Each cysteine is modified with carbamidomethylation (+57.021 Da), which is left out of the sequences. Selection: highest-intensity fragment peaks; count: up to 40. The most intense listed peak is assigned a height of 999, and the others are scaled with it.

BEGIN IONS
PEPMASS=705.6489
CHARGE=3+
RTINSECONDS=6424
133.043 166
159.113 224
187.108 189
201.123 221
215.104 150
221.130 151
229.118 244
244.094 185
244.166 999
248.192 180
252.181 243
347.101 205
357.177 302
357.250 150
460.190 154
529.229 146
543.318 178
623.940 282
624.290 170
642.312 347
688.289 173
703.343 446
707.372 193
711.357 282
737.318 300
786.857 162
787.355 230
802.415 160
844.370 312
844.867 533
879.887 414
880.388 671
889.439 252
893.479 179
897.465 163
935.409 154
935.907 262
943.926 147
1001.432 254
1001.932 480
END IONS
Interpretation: LDQADVVDCSTSVCGELPK, carrying a sodium ion in place of a proton (+21.982 Da) at an undetermined site (high, 90%)
Precursor neutral mass: 2113.925 Da
Fragment annotation: y2 +PK at 244.166 | y3 +L at 357.250 | y5 +GE at 543.318 | y6 +C at 703.343 | y7 +V at 802.415 | y8 +S at 889.439 | y13++ at 737.318 | y14++ +V at 786.857 | y15++ +D at 844.370 | y16++ +A at 879.887 | y17++ +Q at 943.926 | y18++ +D at 1001.432 | b2 +LD at 229.118 | b3 +Q at 357.177 | b6 +ADV at 642.312 | y17-NH3++ at 935.409 | a2 at 201.123 | int. SV-CO at 159.113 | int. SV at 187.108 | int. DV at 215.104 | int. DQ at 244.094 | int. CGE at 347.101 | int. CGEL at 460.190 | C(cam) immonium at 133.043 | y14++ 13C at 787.355 | y15++ 13C at 844.867 | y16++ 13C at 880.388 | y17-NH3++ 13C at 935.907 | y18++ 13C at 1001.932

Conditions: The proteins had been digested by trypsin. Precursors were fragmented using HCD; instrument: Orbitrap Fusion.